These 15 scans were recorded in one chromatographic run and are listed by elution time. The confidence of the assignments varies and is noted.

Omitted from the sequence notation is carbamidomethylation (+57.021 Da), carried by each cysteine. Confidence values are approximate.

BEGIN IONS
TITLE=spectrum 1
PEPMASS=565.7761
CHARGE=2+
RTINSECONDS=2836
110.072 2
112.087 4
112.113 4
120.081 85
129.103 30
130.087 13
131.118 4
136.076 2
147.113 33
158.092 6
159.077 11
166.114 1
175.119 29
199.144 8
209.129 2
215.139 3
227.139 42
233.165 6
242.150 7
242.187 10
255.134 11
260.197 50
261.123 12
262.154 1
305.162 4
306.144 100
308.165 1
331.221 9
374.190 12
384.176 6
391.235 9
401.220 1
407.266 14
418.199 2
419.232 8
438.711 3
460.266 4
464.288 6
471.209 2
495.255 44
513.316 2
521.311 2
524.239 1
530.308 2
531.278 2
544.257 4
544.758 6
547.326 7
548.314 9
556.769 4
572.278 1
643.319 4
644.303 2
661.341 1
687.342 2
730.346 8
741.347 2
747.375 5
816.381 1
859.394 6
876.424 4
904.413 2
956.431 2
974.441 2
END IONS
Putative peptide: [+26.0157]-DLESAEERR (85%)
Modifications: an acetaldehyde adduct on the N-terminus
Precursor mass error: +1.1 ppm
Bond coverage: 7 of 8
Source protein: 26S proteasome non-ATPase regulatory subunit 3 (PSMD3, O43242)
Residues: 504-512
Species: Homo sapiens
Peak identities: 495.255 = y8++ | 227.139 = a2+ | 175.119 = y1+ | 374.190 = y6++ | 255.134 = b2+ | 331.221 = y2+ | 730.346 = y6-NH3+ | 158.092 = y1-NH3+ | 859.394 = y7-NH3+ | 384.176 = b3+ | 747.375 = y6+ | 112.087 = imm(R-NH3) | 643.319 = y5-NH3+ | 876.424 = y7+ | 460.266 = y3+ | 556.769 = precursor-H2O++ | 438.711 = y7++ | 471.209 = b4+ | 956.431 = b8+ | 572.278 = y4-NH3+ | 524.239 = b5-H2O+

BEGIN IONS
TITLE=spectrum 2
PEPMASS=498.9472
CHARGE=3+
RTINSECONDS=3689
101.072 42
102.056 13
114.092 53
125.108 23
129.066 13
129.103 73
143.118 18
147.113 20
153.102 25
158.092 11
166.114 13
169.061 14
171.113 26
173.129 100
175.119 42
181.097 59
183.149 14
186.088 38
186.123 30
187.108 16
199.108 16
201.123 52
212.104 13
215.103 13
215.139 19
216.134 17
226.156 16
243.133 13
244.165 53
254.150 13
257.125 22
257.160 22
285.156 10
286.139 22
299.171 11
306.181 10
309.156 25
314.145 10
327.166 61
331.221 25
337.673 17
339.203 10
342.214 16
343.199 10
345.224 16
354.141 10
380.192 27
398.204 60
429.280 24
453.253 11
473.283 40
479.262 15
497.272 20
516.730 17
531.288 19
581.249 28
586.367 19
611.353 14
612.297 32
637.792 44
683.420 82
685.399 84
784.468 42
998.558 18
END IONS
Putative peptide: [+42.0106]-VGQAVDVVGQAGKPK (85%)
Modifications: acetylation on the N-terminus
Precursor mass error: -0.3 ppm
Bond coverage: 10 of 14
Source protein: 26S proteasome non-ATPase regulatory subunit 2 (PSMD2, Q13200)
Residues: 846-860
Species: Homo sapiens
Peak identities: 685.399 = y7+ | 129.103 = y1-H2O+ | 327.166 = b3+ | 398.204 = b4+ | 181.097 = b2-H2O+ | 114.092 = a1+ | 244.165 = y2+ | 784.468 = y8+ | 101.072 = imm(Q) | 612.297 = b6+ | 380.192 = b4-H2O+ | 171.113 = a2+ | 309.156 = b3-H2O+ | 429.280 = y4+ | 257.125 = int(GQA) | 286.139 = int(AVD) | 257.160 = int(AGK) | 497.272 = b5+ | 147.113 = y1+ | 998.558 = y10+ | 199.108 = b2+ | 226.156 = y2-H2O+ | 479.262 = b5-H2O+ | 611.353 = y6-NH3+ | 299.171 = a3+ | 306.181 = y6-NH3++ | 285.156 = int(VGQ) | 343.199 = y7++ | 314.145 = int(GQAG)

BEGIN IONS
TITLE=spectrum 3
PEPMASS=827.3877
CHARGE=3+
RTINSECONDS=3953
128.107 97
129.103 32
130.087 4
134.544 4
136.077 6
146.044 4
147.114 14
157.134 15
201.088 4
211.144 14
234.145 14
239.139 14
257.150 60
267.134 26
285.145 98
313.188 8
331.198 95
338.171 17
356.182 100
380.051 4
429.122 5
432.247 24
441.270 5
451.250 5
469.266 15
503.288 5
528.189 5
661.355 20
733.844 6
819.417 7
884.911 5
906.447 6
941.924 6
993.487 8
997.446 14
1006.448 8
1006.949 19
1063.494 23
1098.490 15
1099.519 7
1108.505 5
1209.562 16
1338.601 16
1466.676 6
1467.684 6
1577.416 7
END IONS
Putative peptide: [+42.0106]-LEAIEDDSVKETDSSSASAATPSK (85%)
Modifications: acetylation on the N-terminus
Precursor mass error: -1.5 ppm
Bond coverage: 17 of 23
Source protein: Ubiquitin carboxyl-terminal hydrolase 14 (USP14, P54578)
Residues: 215-238
Species: Homo sapiens
Peak identities: 356.182 = b3+ | 285.145 = b2+ | 128.107 = a1+ | 331.198 = y3+ | 257.150 = a2+ | 129.103 = y1-H2O+ | 267.134 = b2-H2O+ | 432.247 = y4+ | 661.355 = y7+ | 1006.949 = y20++ isotope | 338.171 = b3-H2O+ | 1209.562 = y13+ | 1338.601 = y14+ | 469.266 = b4+ | 1098.490 = y22++ | 234.145 = y2+ | 147.114 = y1+ | 997.446 = y20-H2O++ | 313.188 = y3-H2O+ | 1006.448 = y20++ | 993.487 = y11+ | 819.417 = y9+ | 1467.684 = y15+ isotope | 906.447 = y10+ | 733.844 = y15++ | 1466.676 = y15+ | 941.924 = y19++ | 1108.505 = y12+ | 441.270 = a4+ | 503.288 = y5+ | 451.250 = b4-H2O+ | 130.087 = y1-NH3+ | 201.088 = int(EA)

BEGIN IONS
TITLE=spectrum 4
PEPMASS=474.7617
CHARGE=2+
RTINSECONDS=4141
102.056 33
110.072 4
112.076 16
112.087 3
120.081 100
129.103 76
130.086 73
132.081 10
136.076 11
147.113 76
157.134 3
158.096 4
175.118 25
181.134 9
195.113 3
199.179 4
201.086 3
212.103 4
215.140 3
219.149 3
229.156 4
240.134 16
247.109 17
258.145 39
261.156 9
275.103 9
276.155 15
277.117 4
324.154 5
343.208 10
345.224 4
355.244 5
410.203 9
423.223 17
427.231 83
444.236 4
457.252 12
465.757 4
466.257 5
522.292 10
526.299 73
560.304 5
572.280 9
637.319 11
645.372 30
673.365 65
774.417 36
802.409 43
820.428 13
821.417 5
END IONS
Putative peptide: [+42.0106]-RLDVFEK (85%)
Modifications: acetylation on the N-terminus
Precursor mass error: +1.3 ppm
Bond coverage: 5 of 6
Source protein: 26S proteasome non-ATPase regulatory subunit 1 (PSMD1, Q99460)
Residues: 159-165
Species: Homo sapiens
Peak identities: 120.081 = imm(F) | 427.231 = b3+ | 129.103 = y1-H2O+ | 147.113 = y1+ | 130.086 = y1-NH3+ | 526.299 = b4+ | 673.365 = b5+ | 802.409 = b6+ | 258.145 = y2-H2O+ | 774.417 = a6+ | 102.056 = imm(E) | 645.372 = a5+ | 423.223 = y3+ | 276.155 = y2+ | 637.319 = y5+ | 522.292 = y4+ | 410.203 = b3-NH3+ | 277.117 = int(FE) | 465.757 = precursor-H2O++ | 112.087 = imm(R-NH3)

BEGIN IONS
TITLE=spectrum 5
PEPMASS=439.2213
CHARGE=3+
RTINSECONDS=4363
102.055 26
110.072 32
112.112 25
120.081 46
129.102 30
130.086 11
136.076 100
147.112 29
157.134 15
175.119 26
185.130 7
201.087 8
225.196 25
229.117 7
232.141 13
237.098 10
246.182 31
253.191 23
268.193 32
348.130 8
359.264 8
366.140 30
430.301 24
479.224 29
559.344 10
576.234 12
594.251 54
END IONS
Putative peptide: [+42.0106]-HGEIDYEAIVK (85%)
Modifications: acetylation on the N-terminus
Precursor mass error: -2.7 ppm
Bond coverage: 9 of 10
Source protein: 26S proteasome regulatory subunit 10B (PSMC6, P62333)
Residues: 323-333
Species: Homo sapiens
Peak identities: 136.076 = imm(Y) | 594.251 = b5+ | 110.072 = imm(H) | 246.182 = y2+ | 129.102 = y1-H2O+ | 366.140 = b3+ | 147.112 = y1+ | 479.224 = b4+ | 102.055 = imm(E) | 430.301 = y4+ | 157.134 = int(AI-CO) | 576.234 = b5-H2O+ | 130.086 = y1-NH3+ | 559.344 = y5+ | 237.098 = b2+ | 201.087 = int(EA) | 359.264 = y3+ | 348.130 = b3-H2O+ | 185.130 = int(AI) | 229.117 = int(ID)

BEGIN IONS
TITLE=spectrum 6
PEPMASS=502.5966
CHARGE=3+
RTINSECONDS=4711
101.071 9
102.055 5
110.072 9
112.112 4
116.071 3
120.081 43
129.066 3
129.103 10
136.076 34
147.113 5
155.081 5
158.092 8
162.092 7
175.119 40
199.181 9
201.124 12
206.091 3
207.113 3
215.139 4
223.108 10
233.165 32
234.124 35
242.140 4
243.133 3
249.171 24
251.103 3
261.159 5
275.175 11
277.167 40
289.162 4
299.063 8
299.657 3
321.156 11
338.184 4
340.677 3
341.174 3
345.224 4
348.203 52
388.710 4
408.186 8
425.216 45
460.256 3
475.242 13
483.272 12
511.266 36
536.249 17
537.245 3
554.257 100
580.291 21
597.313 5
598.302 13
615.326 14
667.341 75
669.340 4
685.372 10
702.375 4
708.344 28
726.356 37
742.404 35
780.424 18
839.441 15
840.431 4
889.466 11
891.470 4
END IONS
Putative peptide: [+26.0157]-IHAYSQLLESYR (90%)
Modifications: an acetaldehyde adduct on the N-terminus
Precursor mass error: +0.4 ppm
Bond coverage: 10 of 11
Source protein: 26S proteasome non-ATPase regulatory subunit 6 (PSMD6, Q15008)
Residues: 301-312
Species: Homo sapiens
Peak identities: 554.257 = y4+ | 667.341 = y5+ | 348.203 = b3+ | 425.216 = y3+ | 175.119 = y1+ | 277.167 = b2+ | 726.356 = b6+ | 511.266 = b4+ | 136.076 = imm(Y) | 708.344 = b6-H2O+ | 249.171 = a2+ | 580.291 = b5-H2O+ | 780.424 = y6+ | 536.249 = y4-H2O+ | 839.441 = b7+ | 598.302 = b5+ | 483.272 = a4+ | 321.156 = y2-NH3+ | 223.108 = int(YS-CO) | 101.071 = imm(Q) | 110.072 = imm(H) | 158.092 = y1-NH3+ | 408.186 = y3-NH3+ | 102.055 = imm(E) | 112.112 = a1+ | 215.139 = int(LE-CO) | 338.184 = y2+ | 299.657 = b5++ | 251.103 = int(YS) | 243.133 = int(LE)

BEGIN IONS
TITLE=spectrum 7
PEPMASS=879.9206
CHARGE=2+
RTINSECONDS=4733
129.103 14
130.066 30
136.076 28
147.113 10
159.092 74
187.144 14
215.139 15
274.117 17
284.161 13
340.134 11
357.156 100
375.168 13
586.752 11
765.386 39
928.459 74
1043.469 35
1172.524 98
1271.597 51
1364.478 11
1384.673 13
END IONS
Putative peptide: WSTLVEDYGM[+31.9898]ELRK (80%)
Peak identities: 357.156 = b3-H2O+ | 1172.524 = y9+ | 159.092 = imm(W) | 928.459 = y7+ | 1271.597 = y10+ | 765.386 = y6+ | 1043.469 = y8+ | 136.076 = imm(Y) | 274.117 = b2+ | 215.139 = int(TL) | 129.103 = y1-H2O+ | 187.144 = int(TL-CO) | 1384.673 = y11+ | 375.168 = b3+ | 147.113 = y1+

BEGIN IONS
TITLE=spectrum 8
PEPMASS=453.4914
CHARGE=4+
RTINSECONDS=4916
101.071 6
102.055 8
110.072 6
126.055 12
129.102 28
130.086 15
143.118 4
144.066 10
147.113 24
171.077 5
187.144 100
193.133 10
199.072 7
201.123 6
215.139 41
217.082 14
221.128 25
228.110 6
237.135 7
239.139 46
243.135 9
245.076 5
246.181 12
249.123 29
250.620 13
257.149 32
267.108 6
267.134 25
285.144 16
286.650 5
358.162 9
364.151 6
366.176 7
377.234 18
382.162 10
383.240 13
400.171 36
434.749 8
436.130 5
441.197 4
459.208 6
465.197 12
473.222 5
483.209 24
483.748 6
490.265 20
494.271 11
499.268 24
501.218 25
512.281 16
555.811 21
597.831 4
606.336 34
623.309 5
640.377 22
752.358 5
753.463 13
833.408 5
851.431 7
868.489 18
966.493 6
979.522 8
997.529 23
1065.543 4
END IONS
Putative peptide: [+42.0106]-ELDTVTLEDIKEHVK (85%)
Modifications: acetylation on the N-terminus
Precursor mass error: +0.3 ppm
Bond coverage: 13 of 14
Source protein: 26S proteasome non-ATPase regulatory subunit 3 (PSMD3, O43242)
Residues: 66-80
Species: Homo sapiens
Peak identities: 187.144 = int(TL-CO) | 215.139 = int(TL) | 400.171 = b3+ | 606.336 = y10++ | 257.149 = a2+ | 129.102 = y1-H2O+ | 267.134 = b2-H2O+ | 501.218 = b4+ | 499.268 = y8++ | 147.113 = y1+ | 483.209 = b4-H2O+ | 997.529 = y8+ | 640.377 = y5+ | 555.811 = y9++ | 490.265 = y8-H2O++ | 868.489 = y7+ | 377.234 = y6++ | 512.281 = y4+ | 285.144 = b2+ | 130.086 = y1-NH3+ | 217.082 = int(DT) | 753.463 = y6+ | 383.240 = y3+ | 246.181 = y2+ | 494.271 = y4-H2O+ | 382.162 = b3-H2O+ | 144.066 = a1+ | 243.135 = int(LE) | 358.162 = int(LED) | 434.749 = y7++ | 102.055 = imm(E) | 979.522 = y8-H2O+ | 366.176 = int(EHV) | 237.135 = int(HV) | 199.072 = int(DT-H2O) | 201.123 = int(TV) | 110.072 = imm(H) | 267.108 = int(EH) | 459.208 = int(TLED) | 245.076 = int(ED) | 473.222 = a4+

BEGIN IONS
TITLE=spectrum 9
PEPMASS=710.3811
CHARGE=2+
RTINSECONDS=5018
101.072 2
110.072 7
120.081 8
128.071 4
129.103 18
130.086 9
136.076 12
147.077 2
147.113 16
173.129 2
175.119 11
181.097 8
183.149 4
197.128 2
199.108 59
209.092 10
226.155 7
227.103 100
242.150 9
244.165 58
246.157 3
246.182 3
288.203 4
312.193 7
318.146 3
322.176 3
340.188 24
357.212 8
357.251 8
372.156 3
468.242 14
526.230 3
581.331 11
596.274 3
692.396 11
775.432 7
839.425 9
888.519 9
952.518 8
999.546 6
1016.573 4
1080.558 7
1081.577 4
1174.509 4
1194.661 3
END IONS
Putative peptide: [+26.0157]-EALQLM[+15.9949]ATYLPK (90%)
Modifications: an acetaldehyde adduct on the N-terminus and oxidation on M6
Precursor mass error: -0.2 ppm
Bond coverage: 8 of 11
Source protein: 26S proteasome non-ATPase regulatory subunit 1 (PSMD1, Q99460)
Residues: 418-429
Species: Homo sapiens
Peak identities: 227.103 = b2+ | 199.108 = a2+ | 244.165 = y2+ | 340.188 = b3+ | 129.103 = y1-H2O+ | 147.113 = y1+ | 468.242 = b4+ | 136.076 = imm(Y) | 692.396 = y6+ | 581.331 = b5+ | 209.092 = b2-H2O+ | 839.425 = y7+ | 888.519 = y8-CH4SO+ | 242.150 = int(LQ) | 130.086 = y1-NH3+ | 952.518 = y8+ | 357.251 = y3+ | 312.193 = a3+ | 226.155 = y2-H2O+ | 775.432 = y7-CH4SO+ | 128.071 = a1+ | 1016.573 = y9-CH4SO+ | 322.176 = b3-H2O+ | 101.072 = imm(Q)

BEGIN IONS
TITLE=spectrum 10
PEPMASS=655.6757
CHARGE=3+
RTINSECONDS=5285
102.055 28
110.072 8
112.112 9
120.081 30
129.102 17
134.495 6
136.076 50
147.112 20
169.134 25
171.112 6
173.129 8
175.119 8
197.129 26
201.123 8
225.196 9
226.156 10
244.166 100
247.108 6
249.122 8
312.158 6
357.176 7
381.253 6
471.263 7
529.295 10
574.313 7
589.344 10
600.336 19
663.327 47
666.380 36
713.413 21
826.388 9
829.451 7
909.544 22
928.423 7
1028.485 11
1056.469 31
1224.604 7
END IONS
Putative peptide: [+42.0106]-RFGPYYTEPVIAGLDPK (80%)
Peak identities: 244.166 = y2+ | 136.076 = imm(Y) | 663.327 = b5+ | 1056.469 = b8+ | 120.081 = imm(F) | 102.055 = imm(E) | 197.129 = int(PV) | 169.134 = int(PV-CO) | 909.544 = y9+ | 713.413 = y7+ | 147.112 = y1+ | 600.336 = y6+ | 129.102 = y1-H2O+ | 1028.485 = a8+ | 529.295 = y5+ | 226.156 = y2-H2O+ | 826.388 = b6+ | 357.176 = int(AGLD) | 381.253 = int(PVIA) | 171.112 = int(GL)

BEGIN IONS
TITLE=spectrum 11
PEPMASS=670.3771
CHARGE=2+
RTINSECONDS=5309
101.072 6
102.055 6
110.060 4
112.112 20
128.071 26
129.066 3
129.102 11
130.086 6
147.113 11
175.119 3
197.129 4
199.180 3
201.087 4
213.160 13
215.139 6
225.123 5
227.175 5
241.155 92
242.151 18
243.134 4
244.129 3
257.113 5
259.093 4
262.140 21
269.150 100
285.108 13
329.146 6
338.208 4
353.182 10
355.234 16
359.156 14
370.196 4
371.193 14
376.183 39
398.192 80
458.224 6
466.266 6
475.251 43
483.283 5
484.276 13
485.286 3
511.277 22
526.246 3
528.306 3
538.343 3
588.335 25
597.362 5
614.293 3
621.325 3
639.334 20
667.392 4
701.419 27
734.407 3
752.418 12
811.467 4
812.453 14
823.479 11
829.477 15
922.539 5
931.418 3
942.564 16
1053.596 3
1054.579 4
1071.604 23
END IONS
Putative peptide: [+26.0157]-IEELQLIVNDK (85%)
Modifications: an acetaldehyde adduct on the N-terminus
Precursor mass error: +0.1 ppm
Bond coverage: 9 of 10
Source protein: 26S proteasome regulatory subunit 8 (PSMC5, P62195)
Residues: 28-38
Species: Homo sapiens
Peak identities: 269.150 = b2+ | 241.155 = a2+ | 398.192 = b3+ | 475.251 = y4+ | 376.183 = y3+ | 701.419 = y6+ | 588.335 = y5+ | 1071.604 = y9+ | 511.277 = b4+ | 262.140 = y2+ | 639.334 = b5+ | 112.112 = a1+ | 242.151 = int(LQ) | 942.564 = y8+ | 355.234 = int(LQL) | 829.477 = y7+ | 812.453 = y7-NH3+ | 359.156 = y3-NH3+ | 371.193 = int(ELQ) | 484.276 = int(ELQL) | 213.160 = int(IV) | 752.418 = b6+ | 147.113 = y1+ | 129.102 = y1-H2O+ | 353.182 = int(ELQ-H2O) | 130.086 = y1-NH3+ | 102.055 = imm(E) | 458.224 = y4-NH3+ | 215.139 = int(EL-CO) | 329.146 = int(VND) | 101.072 = imm(Q) | 225.123 = int(EL-H2O) | 227.175 = int(LI) | 483.283 = a4+ | 811.467 = y7-H2O+ | 370.196 = a3+ | 1054.579 = y9-NH3+ | 259.093 = int(EE) | 243.134 = int(EL) | 1053.596 = y9-H2O+ | 621.325 = b5-H2O+ | 199.180 = int(LI-CO) | 244.129 = y2-H2O+ | 734.407 = b6-H2O+

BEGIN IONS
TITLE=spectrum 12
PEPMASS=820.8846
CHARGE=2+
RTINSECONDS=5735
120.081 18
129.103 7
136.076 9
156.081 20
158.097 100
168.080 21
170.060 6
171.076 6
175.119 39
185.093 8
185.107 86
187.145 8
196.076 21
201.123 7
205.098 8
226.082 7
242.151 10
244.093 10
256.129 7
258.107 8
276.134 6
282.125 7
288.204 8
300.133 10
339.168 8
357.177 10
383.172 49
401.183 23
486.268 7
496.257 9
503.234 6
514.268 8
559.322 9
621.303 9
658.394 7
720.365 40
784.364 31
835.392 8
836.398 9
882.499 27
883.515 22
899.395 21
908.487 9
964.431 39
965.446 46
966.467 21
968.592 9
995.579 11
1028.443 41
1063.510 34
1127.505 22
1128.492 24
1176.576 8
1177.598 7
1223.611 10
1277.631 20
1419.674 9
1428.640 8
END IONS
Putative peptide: [+26.0157]-WSTLVEDYGM[+15.9949]ELR (85%)
Modifications: an acetaldehyde adduct on the N-terminus and oxidation on M10
Precursor mass error: -0.3 ppm
Bond coverage: 9 of 12
Source protein: 26S proteasome non-ATPase regulatory subunit 12 (PSMD12, O00232)
Residues: 317-329
Species: Homo sapiens
Peak identities: 185.107 = a1+ | 383.172 = b3-H2O+ | 1028.443 = y8+ | 720.365 = y6-CH4SO+ | 175.119 = y1+ | 1063.510 = y9-CH4SO+ | 784.364 = y6+ | 401.183 = b3+ | 1127.505 = y9+ | 899.395 = y7+ | 1277.631 = y11-CH4SO+ | 300.133 = b2+ | 136.076 = imm(Y) | 496.257 = b4-H2O+ | 621.303 = y5+ | 836.398 = y7-CH4SO+ isotope | 835.392 = y7-CH4SO+ | 514.268 = b4+ | 288.204 = y2+ | 486.268 = a4+ | 282.125 = b2-H2O+

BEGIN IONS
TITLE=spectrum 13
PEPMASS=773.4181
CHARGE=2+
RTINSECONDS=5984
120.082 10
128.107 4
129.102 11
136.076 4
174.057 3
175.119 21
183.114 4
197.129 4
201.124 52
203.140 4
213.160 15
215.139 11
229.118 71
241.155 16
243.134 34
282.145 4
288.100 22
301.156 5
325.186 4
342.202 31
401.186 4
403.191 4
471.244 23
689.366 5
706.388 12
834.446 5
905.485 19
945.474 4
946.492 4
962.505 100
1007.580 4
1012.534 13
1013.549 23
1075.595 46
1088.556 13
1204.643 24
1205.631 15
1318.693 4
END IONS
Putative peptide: DILEIGAQW[+31.9898]SILR (85%)
Modifications: dioxidation on W9
Precursor mass error: +1.2 ppm
Bond coverage: 8 of 12
Source protein: 26S proteasome non-ATPase regulatory subunit 8 (PSMD8, P48556)
Residues: 146-158
Species: Homo sapiens
Peak identities: 962.505 = y8+ | 229.118 = b2+ | 201.124 = a2+ | 1075.595 = y9+ | 243.134 = int(LE) | 342.202 = b3+ | 471.244 = b4+ | 175.119 = y1+ | 905.485 = y7+ | 706.388 = y5+ | 215.139 = int(LE-CO) | 689.366 = y5-NH3+ | 834.446 = y6+ | 945.474 = y8-NH3+

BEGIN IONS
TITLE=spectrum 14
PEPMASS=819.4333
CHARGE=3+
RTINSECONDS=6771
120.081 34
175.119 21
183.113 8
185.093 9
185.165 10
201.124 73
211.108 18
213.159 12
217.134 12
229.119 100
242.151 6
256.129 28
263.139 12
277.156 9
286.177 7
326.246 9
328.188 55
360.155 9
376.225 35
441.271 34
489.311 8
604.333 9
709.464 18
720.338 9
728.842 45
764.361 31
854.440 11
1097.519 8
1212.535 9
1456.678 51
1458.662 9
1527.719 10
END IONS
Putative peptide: [+42.0106]-SVVLYVILAPFDNEQSDLVHR (40%)
Peak identities: 229.119 = b2+ | 201.124 = a2+ | 328.188 = b3+ | 1456.678 = y12+ | 728.842 = y12++ | 376.225 = int(VLY) | 120.081 = imm(F) | 441.271 = b4+ | 764.361 = y13++ | 175.119 = y1+ | 211.108 = b2-H2O+ | 263.139 = int(YV) | 213.159 = int(VL) | 854.440 = y7+ | 1527.719 = y13+ | 185.165 = int(VL-CO) | 604.333 = b5+ | 326.246 = int(VIL) | 360.155 = int(PFD) | 720.338 = y12-NH3++ | 277.156 = int(LY) | 1097.519 = y9+

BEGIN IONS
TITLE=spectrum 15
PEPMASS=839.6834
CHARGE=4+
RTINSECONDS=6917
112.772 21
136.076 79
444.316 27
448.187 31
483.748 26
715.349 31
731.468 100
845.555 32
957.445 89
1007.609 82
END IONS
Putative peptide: LGGGM[+31.9898]PGLGQGPPTDAPAVDTAEQVYISSLALLK (35%)
Peak identities: 731.468 = y7+ | 957.445 = b11+ | 1007.609 = y9+ | 136.076 = imm(Y) | 448.187 = b5+ | 715.349 = b8+ | 444.316 = y4+

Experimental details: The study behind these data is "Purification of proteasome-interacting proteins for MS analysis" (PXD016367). This sample is of Homo sapiens origin. The study screens for proteins that interact with the proteasome in human HCT116 cells. Cells with an endogenous PSMD6-EGFP-3xFLAG knock-in and untagged wild-type cells were formaldehyde cross-linked, and proteasome complexes were affinity-purified with anti-FLAG beads for LC-MS/MS, with wild type as the background control. Formaldehyde cross-linking, lysis with bortezomib, anti-FLAG agarose pull-down, 3xFLAG peptide elution, decrosslinking in LDS buffer, short SDS-PAGE, in-gel trypsin digestion, LC-MS/MS on Q Exactive. The sample: strain: HCT116; material: cells; genotype: PSMD6-EGFP-3xFLAG knock-in (homozygous); treatment: formaldehyde cross-linking 0.2%; extract: anti-FLAG pull-down, FLAG peptide elution. Enzyme used for proteolysis: trypsin. The fragmentation method was HCD, and the measurements were made on Q Exactive.